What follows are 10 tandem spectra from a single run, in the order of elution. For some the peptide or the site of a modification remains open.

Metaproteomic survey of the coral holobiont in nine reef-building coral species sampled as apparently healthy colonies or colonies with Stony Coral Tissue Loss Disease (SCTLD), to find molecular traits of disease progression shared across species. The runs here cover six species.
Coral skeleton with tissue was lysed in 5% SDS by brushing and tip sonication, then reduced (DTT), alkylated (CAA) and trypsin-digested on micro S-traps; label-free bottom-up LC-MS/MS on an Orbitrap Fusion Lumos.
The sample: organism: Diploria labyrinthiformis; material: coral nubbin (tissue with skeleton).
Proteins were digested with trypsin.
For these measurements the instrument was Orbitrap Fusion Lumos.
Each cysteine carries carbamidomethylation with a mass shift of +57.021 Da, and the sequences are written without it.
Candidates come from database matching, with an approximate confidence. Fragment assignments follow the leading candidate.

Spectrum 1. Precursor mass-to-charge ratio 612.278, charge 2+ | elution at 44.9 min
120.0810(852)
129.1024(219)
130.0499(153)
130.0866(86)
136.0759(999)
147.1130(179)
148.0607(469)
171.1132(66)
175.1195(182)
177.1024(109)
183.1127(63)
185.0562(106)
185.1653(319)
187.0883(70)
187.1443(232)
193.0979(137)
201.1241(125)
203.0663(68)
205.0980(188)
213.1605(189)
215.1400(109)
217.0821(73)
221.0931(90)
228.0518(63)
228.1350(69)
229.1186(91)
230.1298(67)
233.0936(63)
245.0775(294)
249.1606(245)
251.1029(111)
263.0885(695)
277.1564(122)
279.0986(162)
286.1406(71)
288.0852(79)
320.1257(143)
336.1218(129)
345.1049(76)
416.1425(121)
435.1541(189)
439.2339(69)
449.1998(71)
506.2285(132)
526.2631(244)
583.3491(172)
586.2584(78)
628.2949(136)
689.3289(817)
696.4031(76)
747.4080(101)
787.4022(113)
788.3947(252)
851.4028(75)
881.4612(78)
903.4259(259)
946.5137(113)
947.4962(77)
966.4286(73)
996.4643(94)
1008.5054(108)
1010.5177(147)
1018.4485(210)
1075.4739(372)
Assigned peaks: 120.08 -> immonium F, 136.08 -> immonium Y, 175.12 -> y1, 177.10 -> a2, 187.09 -> b2-H2O, 205.10 -> b2, 233.09 -> int. YS-H2O, 251.10 -> int. YS, 288.09 -> int. GDD, 320.13 -> b3, 435.15 -> b4, 439.23 -> y3, 526.26 -> y4, 689.33 -> y5, 788.39 -> y6, 903.43 -> y7, 1018.45 -> y8, 1075.47 -> y9
Possible peptides: {"FGDDVYSYTR selected as M+1": "99%"}

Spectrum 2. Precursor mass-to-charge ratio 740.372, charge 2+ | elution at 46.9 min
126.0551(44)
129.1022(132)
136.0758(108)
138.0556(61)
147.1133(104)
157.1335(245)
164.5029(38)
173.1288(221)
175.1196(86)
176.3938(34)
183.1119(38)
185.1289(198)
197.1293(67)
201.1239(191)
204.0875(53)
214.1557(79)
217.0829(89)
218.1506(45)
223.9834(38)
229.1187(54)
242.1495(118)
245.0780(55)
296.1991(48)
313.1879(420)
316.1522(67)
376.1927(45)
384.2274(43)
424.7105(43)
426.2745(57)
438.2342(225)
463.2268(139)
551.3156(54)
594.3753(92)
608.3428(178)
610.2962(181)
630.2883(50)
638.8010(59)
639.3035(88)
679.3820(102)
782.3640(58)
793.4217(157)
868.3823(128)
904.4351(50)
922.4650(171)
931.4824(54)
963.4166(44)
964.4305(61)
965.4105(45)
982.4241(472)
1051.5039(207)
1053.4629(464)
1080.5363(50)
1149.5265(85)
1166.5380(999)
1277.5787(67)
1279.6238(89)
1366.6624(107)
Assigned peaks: 129.10 -> y1-H2O, 136.08 -> immonium Y, 147.11 -> y1, 173.13 -> a2, 183.11 -> b2-H2O, 201.12 -> b2, 217.08 -> int. N[+0.9840]E-CO, 218.15 -> y2, 229.12 -> int. IN[+0.9840], 242.15 -> int. AGI, 245.08 -> int. N[+0.9840]E, 296.20 -> b3-H2O, 316.15 -> int. SIN[+0.9840], 438.23 -> y4, 551.32 -> y5, 608.34 -> y6, 679.38 -> y7, 793.42 -> y8, 922.47 -> y9, 1051.50 -> y10, 1166.54 -> y11, 1279.62 -> y12, 1366.66 -> y13
Possible peptides: {"LSIN[+0.9840]EENAGIGYAK": "99%"}

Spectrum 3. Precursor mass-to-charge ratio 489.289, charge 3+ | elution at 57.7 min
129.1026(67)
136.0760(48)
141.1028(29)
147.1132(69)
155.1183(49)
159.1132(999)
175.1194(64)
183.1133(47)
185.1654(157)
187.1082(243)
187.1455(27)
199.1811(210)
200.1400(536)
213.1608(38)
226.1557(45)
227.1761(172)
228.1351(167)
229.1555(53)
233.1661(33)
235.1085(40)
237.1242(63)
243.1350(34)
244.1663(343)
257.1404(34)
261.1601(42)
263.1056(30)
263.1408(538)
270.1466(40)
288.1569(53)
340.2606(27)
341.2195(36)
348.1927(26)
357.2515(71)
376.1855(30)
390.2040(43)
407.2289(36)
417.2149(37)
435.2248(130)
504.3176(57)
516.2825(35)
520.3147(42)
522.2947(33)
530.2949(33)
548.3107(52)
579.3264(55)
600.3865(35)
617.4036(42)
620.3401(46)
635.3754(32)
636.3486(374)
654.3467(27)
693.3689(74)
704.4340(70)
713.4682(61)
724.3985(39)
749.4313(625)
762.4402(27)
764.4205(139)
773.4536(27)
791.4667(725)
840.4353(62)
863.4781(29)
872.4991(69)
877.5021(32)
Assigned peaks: none made
Possible peptides: unknown

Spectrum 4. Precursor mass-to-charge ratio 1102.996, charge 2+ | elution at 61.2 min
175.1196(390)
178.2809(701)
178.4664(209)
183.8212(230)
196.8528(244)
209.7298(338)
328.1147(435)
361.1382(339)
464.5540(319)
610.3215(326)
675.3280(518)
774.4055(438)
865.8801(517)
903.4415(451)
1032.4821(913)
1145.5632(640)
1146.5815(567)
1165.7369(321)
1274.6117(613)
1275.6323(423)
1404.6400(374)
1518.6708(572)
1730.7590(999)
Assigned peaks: 175.12 -> y1, 328.11 -> int. DPD, 675.33 -> y5, 774.41 -> y6, 865.88 -> y14^2, 903.44 -> y7, 1032.48 -> y8, 1145.56 -> y9, 1274.61 -> y10, 1518.67 -> y12, 1730.76 -> y14
Possible peptides: {"LSGTDPDDEELEEVEELER selected as M+1": "99%"}

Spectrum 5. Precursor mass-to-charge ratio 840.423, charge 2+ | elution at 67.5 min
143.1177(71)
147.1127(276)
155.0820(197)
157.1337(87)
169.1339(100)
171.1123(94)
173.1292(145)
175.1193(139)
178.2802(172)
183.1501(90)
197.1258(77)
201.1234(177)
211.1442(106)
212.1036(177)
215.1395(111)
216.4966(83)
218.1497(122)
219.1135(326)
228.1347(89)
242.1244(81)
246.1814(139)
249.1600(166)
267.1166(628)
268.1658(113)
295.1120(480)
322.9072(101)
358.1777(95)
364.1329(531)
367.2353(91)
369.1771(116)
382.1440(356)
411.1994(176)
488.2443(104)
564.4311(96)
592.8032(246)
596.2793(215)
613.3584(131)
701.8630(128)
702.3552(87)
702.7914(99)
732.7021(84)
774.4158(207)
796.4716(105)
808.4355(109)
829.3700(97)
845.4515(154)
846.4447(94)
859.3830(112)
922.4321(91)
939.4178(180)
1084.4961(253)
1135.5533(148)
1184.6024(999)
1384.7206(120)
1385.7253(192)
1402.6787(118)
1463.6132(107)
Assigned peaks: 147.11 -> y1, 173.13 -> int. SL-CO, 183.15 -> int. LP-CO, 201.12 -> int. SL, 211.14 -> int. LP, 212.10 -> int. PN, 228.13 -> int. NI, 246.18 -> y2, 267.12 -> a2, 295.11 -> b2, 364.13 -> b3-H2O, 382.14 -> b3, 411.20 -> int. PNQA, 592.80 -> y10^2, 774.42 -> y6, 845.45 -> y7, 1184.60 -> y10, 1384.72 -> y12, 1385.73 -> y12 M+1
Possible peptides: {"YMSLPNQAWDNIVK selected as M+1": "99%"}

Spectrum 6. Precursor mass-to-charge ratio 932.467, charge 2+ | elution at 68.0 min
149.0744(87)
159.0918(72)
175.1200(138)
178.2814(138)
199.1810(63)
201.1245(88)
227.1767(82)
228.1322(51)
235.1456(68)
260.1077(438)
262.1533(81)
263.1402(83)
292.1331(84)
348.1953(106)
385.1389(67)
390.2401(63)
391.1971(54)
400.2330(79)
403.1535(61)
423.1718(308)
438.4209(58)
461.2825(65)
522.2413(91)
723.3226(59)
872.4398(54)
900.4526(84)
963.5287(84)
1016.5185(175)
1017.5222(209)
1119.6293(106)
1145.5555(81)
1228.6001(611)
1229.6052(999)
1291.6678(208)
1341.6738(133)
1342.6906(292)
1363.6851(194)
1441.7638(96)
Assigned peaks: 175.12 -> y1, 260.11 -> b2, 391.20 -> int. QYV, 400.23 -> y4, 423.17 -> b3, 522.24 -> b4, 1016.52 -> y10, 1017.52 -> y10 M+1, 1228.60 -> y12, 1229.61 -> y12 M+1
Possible peptides: {"MQYVLPDGSMLEVGPAR selected as M+1": "90%"}

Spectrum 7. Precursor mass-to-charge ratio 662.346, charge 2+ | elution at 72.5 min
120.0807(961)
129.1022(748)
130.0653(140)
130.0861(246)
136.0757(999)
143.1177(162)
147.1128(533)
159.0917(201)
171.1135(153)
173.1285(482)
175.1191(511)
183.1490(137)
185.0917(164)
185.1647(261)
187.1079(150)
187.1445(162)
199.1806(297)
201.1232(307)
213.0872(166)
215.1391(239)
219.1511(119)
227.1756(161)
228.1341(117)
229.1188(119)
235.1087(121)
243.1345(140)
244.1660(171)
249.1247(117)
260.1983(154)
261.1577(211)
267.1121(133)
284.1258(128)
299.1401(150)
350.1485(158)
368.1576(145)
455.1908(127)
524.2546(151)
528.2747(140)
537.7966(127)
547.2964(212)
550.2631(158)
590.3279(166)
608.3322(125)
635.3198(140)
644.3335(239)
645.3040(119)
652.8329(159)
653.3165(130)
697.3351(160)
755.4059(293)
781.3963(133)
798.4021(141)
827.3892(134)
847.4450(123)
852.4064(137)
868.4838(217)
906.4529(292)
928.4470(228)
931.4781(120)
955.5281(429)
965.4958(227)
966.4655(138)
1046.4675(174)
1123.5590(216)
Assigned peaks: 120.08 -> immonium F, 129.10 -> y1-H2O, 130.09 -> y1-NH3, 147.11 -> y1, 213.09 -> b2-H2O, 260.20 -> y2, 350.15 -> b3-H2O, 368.16 -> b3, 455.19 -> b4, 537.80 -> y9-H2O^2, 550.26 -> b5-H2O, 590.33 -> y5-H2O, 608.33 -> y5, 652.83 -> precursor-H2O^2, 653.32 -> precursor-NH3^2, 697.34 -> b6-H2O, 755.41 -> y6, 868.48 -> y7, 955.53 -> y8, 1046.47 -> b9-NH3
Possible peptides: {"ETHSIFFNSLK selected as M+1": "99%"}

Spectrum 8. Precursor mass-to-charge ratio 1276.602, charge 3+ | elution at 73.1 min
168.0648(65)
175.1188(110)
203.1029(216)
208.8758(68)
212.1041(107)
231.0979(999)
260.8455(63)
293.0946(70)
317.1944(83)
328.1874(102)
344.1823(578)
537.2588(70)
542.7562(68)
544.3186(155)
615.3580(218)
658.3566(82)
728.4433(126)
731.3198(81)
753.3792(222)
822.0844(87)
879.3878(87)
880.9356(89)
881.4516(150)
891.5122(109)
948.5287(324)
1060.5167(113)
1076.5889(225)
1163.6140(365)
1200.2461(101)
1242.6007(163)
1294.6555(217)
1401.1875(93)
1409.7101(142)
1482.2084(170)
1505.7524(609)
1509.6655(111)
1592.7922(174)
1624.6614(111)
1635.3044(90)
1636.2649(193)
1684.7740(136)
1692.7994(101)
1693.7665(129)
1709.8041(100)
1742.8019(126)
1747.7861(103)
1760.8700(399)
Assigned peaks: 175.12 -> y1, 203.10 -> a2, 212.10 -> int. PN, 231.10 -> b2, 317.19 -> y3, 328.19 -> int. LVD, 344.18 -> b3, 544.32 -> y5, 615.36 -> y6, 728.44 -> y7, 753.38 -> y14^2, 880.94 -> y17^2, 891.51 -> y8, 948.53 -> y9, 1076.59 -> y10, 1163.61 -> y11, 1242.60 -> y23^2, 1294.66 -> y12, 1482.21 -> y27^2, 1505.75 -> y14, 1592.79 -> y15, 1684.77 -> y31-NH3^2, 1742.80 -> y32^2, 1747.79 -> b32-NH3^2, 1760.87 -> y17
Possible peptides: {"TELVDGSYYSQTHN[+0.9840]IQDDPASPNMSQGYLAQVAAR": "40%", "TELVDGSYYSQTHN[+0.9840]IQDDPASPNMSQGYIAQVAAR": "40%", "TELVDGSYYSQTHNIQDDPASPNMSQGYLAQVAAR selected as M+1": "5%"}

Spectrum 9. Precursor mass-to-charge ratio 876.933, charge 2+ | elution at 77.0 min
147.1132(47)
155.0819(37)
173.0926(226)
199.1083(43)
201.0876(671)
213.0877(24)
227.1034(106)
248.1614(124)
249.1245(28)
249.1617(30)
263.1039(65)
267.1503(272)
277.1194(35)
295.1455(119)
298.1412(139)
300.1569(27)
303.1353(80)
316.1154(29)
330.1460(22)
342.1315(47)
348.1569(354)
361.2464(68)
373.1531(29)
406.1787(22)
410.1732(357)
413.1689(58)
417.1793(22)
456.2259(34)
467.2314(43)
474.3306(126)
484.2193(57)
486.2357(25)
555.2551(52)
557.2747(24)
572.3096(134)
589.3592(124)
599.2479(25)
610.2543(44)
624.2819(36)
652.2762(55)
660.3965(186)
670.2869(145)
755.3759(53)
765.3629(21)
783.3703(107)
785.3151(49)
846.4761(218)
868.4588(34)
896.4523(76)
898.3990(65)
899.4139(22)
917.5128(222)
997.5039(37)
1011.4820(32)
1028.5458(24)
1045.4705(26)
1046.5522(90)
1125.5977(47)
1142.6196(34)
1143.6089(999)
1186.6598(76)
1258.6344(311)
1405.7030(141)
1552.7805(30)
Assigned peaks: none made
Possible peptides: no peptide assigned

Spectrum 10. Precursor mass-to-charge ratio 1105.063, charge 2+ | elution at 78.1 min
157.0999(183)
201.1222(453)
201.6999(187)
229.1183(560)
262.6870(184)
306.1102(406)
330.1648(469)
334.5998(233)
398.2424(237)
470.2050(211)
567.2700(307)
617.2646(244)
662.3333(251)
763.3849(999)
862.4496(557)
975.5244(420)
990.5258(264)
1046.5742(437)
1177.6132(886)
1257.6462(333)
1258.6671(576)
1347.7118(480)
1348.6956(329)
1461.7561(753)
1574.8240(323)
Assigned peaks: 201.12 -> a2, 229.12 -> b2, 662.33 -> y6, 763.38 -> y7, 862.45 -> y8, 975.52 -> y9, 1046.57 -> y10, 1177.61 -> y11, 1347.71 -> y13, 1461.76 -> y14, 1574.82 -> y15
Possible peptides: {"DLMSWINGIMALVTSDELAK selected as M+2": "99%"}